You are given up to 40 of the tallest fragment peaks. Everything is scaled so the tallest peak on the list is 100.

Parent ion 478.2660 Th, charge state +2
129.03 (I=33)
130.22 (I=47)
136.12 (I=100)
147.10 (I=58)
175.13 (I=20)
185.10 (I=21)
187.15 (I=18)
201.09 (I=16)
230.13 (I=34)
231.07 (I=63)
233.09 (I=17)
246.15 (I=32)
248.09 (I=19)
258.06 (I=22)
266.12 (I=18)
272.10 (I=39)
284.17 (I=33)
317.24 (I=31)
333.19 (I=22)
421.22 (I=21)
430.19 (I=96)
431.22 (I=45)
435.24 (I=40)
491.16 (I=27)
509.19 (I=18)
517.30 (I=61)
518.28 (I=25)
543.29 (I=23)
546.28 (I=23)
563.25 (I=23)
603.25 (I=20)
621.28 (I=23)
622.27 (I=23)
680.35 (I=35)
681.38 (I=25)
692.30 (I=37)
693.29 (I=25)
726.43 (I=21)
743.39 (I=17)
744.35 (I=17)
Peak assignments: [(129.03, "y1-H2O"), (136.12, "imm(Y)"), (147.10, "y1"), (246.15, "y2"), (248.09, "a2"), (258.06, "b2-H2O"), (317.24, "y3"), (421.22, "b3-H2O"), (430.19, "y4"), (509.19, "b4-NH3"), (517.30, "y5"), (518.28, "y5 isotope"), (621.28, "b5-H2O"), (622.27, "b5-NH3"), (680.35, "y6"), (692.30, "b6-H2O")]
Candidate peptides: {"QFYSLAVK": "99%"}
Theoretical neutral mass: 954.5175 Da
Precursor mass error: -0.0 ppm
Explained intensity: 49%
Protein: Creatininase (Tery_2901, Q110K5)
Observed mass: 954.517 Da

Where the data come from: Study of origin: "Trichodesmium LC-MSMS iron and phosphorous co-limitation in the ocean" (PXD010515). Species of origin: Trichodesmium erythraeum IMS101. Experimental condition: strain: IMS101. The digestion used trypsin. The peptides were measured on Orbitrap Fusion. The fragment scans are low resolution (about ±0.5 m/z).